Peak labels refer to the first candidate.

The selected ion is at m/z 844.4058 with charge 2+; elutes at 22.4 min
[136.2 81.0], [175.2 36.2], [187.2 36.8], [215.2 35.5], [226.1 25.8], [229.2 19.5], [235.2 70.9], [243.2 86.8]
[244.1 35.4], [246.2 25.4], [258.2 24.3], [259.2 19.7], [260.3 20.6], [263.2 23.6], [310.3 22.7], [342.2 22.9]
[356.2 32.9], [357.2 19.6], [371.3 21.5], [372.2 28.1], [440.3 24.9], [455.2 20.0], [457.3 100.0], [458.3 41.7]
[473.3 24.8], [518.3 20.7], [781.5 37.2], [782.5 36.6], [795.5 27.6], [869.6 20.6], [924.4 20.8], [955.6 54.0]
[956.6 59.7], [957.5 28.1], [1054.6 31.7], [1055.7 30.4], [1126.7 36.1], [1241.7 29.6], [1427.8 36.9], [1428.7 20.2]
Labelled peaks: 457.3 y4 | 955.6 y9 | 458.3 y4 13C | 781.5 y7 | 175.2 y1 | 215.2 y2-NH3 | 1054.6 y10 | 440.3 y4-NH3 | 342.2 y3-H2O
Candidate: GDGFGEAVSSPQVPQGR (90%)
Mods: none
Theoretical neutral mass: 1686.7962 Da
Error: +0.5 ppm
Matched intensity: 28%
Cleavages seen: 5 of 16
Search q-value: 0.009
Protein: Nucleoprotein TPR (LOC412508, A0A7M7GU02)
Position in protein: 2074-2090
Organism: Apis mellifera
Measured neutral mass: 1686.797 Da

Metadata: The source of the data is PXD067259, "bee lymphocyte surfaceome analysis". The sample derives from Apis mellifera. Sample details: material: hemocytes; extract: cell-surface tryptic shaving peptides. For digestion, trypsin was used. Fragmentation was carried out by HCD, with Orbitrap Exploris 240 as the instrument. Fragment tolerance: 0.5 m/z.